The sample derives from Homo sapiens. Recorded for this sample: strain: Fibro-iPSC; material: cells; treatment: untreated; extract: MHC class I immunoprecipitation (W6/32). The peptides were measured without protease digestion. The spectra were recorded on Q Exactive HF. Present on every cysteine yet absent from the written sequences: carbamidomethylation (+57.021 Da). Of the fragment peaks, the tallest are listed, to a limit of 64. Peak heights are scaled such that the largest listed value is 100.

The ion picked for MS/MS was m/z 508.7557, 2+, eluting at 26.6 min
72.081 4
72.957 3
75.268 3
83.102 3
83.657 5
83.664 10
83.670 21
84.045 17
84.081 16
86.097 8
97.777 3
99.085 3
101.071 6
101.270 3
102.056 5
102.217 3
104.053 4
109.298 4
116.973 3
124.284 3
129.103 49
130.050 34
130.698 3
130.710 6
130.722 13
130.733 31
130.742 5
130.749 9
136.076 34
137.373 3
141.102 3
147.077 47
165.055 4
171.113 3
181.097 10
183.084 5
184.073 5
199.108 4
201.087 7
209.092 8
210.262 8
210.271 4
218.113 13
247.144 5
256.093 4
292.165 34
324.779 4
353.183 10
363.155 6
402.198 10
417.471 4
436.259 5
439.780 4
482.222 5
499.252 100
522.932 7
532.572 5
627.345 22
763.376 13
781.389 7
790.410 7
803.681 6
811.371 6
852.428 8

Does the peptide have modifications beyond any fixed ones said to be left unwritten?
No.

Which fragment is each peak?
mz,ion
147.077,y1+
218.113,y2+
402.198,y4+
499.252,y5+
627.345,y6+
790.410,y7+
130.050,y1-NH3+
201.087,y2-NH3+
482.222,y5-NH3+
209.092,b2-H2O+
781.389,b7-H2O+
852.428,b8-H2O+
102.056,a1+
199.108,a2+
292.165,internal YK
353.183,internal PPSA
84.045,Imm-E-H2O
84.081,Imm-K-NH3
101.071,Imm-Q
136.076,Imm-Y

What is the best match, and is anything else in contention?
EPYKPPSAQ
Estimated confidence: high, 99%
Lower-ranked matches: none in contention

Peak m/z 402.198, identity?
The ion y4+ accounts for m/z 402.198: the last 4 residues (PSAQ), charge 1+.